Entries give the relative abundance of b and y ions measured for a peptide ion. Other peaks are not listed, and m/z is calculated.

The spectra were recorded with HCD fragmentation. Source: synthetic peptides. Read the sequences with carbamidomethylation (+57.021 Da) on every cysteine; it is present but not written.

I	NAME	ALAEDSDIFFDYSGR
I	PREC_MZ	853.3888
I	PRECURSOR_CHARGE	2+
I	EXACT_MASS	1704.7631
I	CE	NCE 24
mz, I(rel), Ion
175.119, 19, y1
185.128, 385, b2
232.140, 80, y2
256.166, 242, b3
319.172, 166, y3
385.208, 132, b4
482.236, 205, y4
500.235, 111, b5
587.267, 49, b6
597.263, 323, y5
661.288, 10, y11(2+)
702.294, 255, b7
725.810, 38, y12(2+)
744.331, 517, y6
761.328, 176, y13(2+)
815.378, 179, b8
817.870, 28, y14(2+)
891.400, 1000, y7
962.447, 81, b9
1004.484, 253, y8
1109.515, 31, b10
1119.510, 220, y9
1206.543, 293, y10
1224.542, 28, b11
1321.570, 402, y11
1387.605, 17, b12
1450.612, 216, y12
1474.637, 7, b13
1521.649, 241, y13
1531.659, 4, b14
END

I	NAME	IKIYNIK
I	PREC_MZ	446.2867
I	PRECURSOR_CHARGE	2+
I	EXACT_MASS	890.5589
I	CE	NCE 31
mz, I(rel), Ion
147.113, 442, y1
242.186, 144, b2
260.197, 79, y2
355.270, 44, b3
374.240, 141, y3
389.745, 415, y6(2+)
537.303, 324, y4
632.377, 107, b5
650.387, 1000, y5
778.482, 365, y6
END

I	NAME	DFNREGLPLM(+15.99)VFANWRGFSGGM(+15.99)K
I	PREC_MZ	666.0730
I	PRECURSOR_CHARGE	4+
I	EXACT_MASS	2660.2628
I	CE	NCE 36
mz, I(rel), Ion
147.113, 165, y1
248.115, 10, y5(2+)
263.103, 36, b2
294.148, 38, y2
331.648, 5, b5(2+)
351.170, 32, y3
360.159, 35, b6(2+)
377.146, 5, b3
408.191, 66, y4
416.701, 83, b7(2+)
428.211, 6, y8(2+)
458.552, 4, y12(3+)
465.227, 323, b8(2+)
495.223, 45, y5
521.250, 21, y9(2+)
521.769, 69, b9(2+)
533.247, 52, b4
540.587, 9, y14(3+)
578.272, 101, y10(2+)
578.281, 101, y15(3+)
595.287, 55, b10(2+)
610.632, 278, y16(3+)
613.790, 206, y11(2+)
644.821, 8, b11(2+)
662.289, 28, b5
687.325, 426, y12(2+)
699.313, 29, y7
710.348, 15, y19(3+)
718.356, 30, b12(2+)
719.311, 283, b6
736.859, 388, y13(2+)
762.382, 13, y20(3+)
800.396, 26, y21(3+)
810.377, 262, y14(2+)
810.896, 232, b14(2+)
832.395, 1000, b7
855.414, 12, y8
866.919, 75, y15(2+)
915.445, 47, y16(2+)
1041.493, 12, y9
1042.532, 107, b9
1155.536, 15, y10
1189.567, 21, b10
1226.573, 15, y11
END

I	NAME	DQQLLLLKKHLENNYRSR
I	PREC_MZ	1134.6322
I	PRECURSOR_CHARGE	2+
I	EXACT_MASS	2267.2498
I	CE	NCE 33
mz, I(rel), Ion
175.119, 88, y1
244.093, 81, b2
262.151, 51, y2
372.151, 264, b3
485.235, 288, b4
598.320, 197, b5
658.845, 16, y10(2+)
695.358, 38, y5
711.404, 116, b6
722.892, 64, y11(2+)
779.434, 78, y12(2+)
809.401, 102, y6
824.488, 24, b7
835.976, 77, y13(2+)
892.518, 73, y14(2+)
938.444, 51, y7
949.060, 66, y15(2+)
1004.060, 22, b16(2+)
1013.089, 46, y16(2+)
1047.576, 39, b17(2+)
1051.528, 56, y8
1077.119, 1000, y17(2+)
1080.678, 64, b9
1188.587, 98, y9
1316.682, 46, y10
1444.777, 23, y11
1459.863, 26, b12
END

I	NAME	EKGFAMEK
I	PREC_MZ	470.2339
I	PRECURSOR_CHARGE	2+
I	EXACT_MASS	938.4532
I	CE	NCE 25
mz, I(rel), Ion
147.113, 246, y1
258.145, 153, b2
276.155, 33, y2
332.660, 198, b6(2+)
341.665, 102, y6(2+)
397.181, 436, b7(2+)
462.235, 32, b4
664.312, 279, b6
682.323, 628, y6
793.355, 1000, b7
END

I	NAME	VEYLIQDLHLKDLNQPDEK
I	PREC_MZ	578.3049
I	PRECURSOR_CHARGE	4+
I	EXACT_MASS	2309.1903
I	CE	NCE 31
mz, I(rel), Ion
147.113, 135, y1
229.118, 914, b2
276.155, 328, y2
392.182, 134, b3
488.235, 412, y4
505.266, 64, b4
522.270, 25, y13(3+)
543.775, 55, y9(2+)
600.317, 76, y10(2+)
602.651, 329, y15(3+)
616.294, 58, y5
640.346, 134, y16(3+)
640.679, 167, b16(3+)
668.846, 123, y11(2+)
694.700, 229, y17(3+)
725.388, 187, y12(2+)
730.337, 95, y6
782.902, 371, y13(2+)
843.421, 95, y7
846.931, 710, y14(2+)
903.473, 1000, y15(2+)
958.448, 110, y8
960.015, 325, y16(2+)
960.515, 352, b16(2+)
1086.543, 75, y9
1199.627, 60, y10
1336.686, 37, y11
END

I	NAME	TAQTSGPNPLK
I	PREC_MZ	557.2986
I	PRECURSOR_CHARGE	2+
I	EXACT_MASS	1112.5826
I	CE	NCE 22
mz, I(rel), Ion
147.113, 136, y1
173.092, 354, b2
260.197, 18, y2
301.151, 241, b3
313.187, 3, y6(2+)
356.703, 29, y7(2+)
357.250, 196, y3
402.198, 188, b4
407.227, 2, y8(2+)
471.256, 1000, y9(2+)
489.230, 101, b5
506.775, 102, y10(2+)
546.252, 39, b6
568.345, 164, y5
625.367, 390, y6
643.305, 2, b7
712.399, 417, y7
757.348, 56, b8
813.446, 662, y8
854.400, 6, b9
941.505, 274, y9
967.484, 53, b10
1012.542, 13, y10
END

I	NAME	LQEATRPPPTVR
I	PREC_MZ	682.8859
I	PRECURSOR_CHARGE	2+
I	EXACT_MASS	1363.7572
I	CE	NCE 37
mz, I(rel), Ion
175.119, 636, y1
242.150, 353, b2
274.187, 62, y2
333.700, 61, y6(2+)
350.193, 45, b6(2+)
371.193, 113, b3
442.230, 44, b4
472.288, 62, y4
497.793, 244, y9(2+)
562.315, 65, y10(2+)
626.344, 67, y11(2+)
666.393, 1000, y6
699.378, 363, b6
1091.584, 93, b10
1190.653, 125, b11
END

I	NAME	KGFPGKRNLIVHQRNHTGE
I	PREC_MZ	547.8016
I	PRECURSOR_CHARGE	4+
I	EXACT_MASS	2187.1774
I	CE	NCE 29
mz, I(rel), Ion
148.060, 181, y1
186.124, 16, b2
205.082, 92, y2
306.130, 105, y3
333.192, 30, b3
386.235, 13, b7(2+)
421.199, 26, y7(2+)
443.188, 19, y4
449.938, 27, b12(3+)
489.729, 51, y8(2+)
499.798, 16, b9(2+)
525.282, 21, y13(3+)
544.658, 17, b14(3+)
556.340, 30, b10(2+)
557.231, 14, y5
582.673, 21, b15(3+)
586.987, 13, y15(3+)
605.875, 26, b11(2+)
619.338, 421, y16(3+)
628.359, 234, b16(3+)
662.042, 33, b17(3+)
668.361, 123, y17(3+)
674.404, 33, b12(2+)
681.049, 26, b18(3+)
687.368, 1000, y18(3+)
713.333, 37, y6
841.391, 43, y7
928.504, 22, y16(2+)
END

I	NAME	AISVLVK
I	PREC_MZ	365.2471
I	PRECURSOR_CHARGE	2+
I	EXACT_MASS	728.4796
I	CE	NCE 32
mz, I(rel), Ion
147.113, 500, y1
185.128, 341, b2
229.670, 2, y4(2+)
246.181, 797, y2
272.160, 30, b3
329.729, 5, y6(2+)
359.265, 491, y3
458.334, 98, y4
545.366, 1000, y5
658.450, 62, y6
END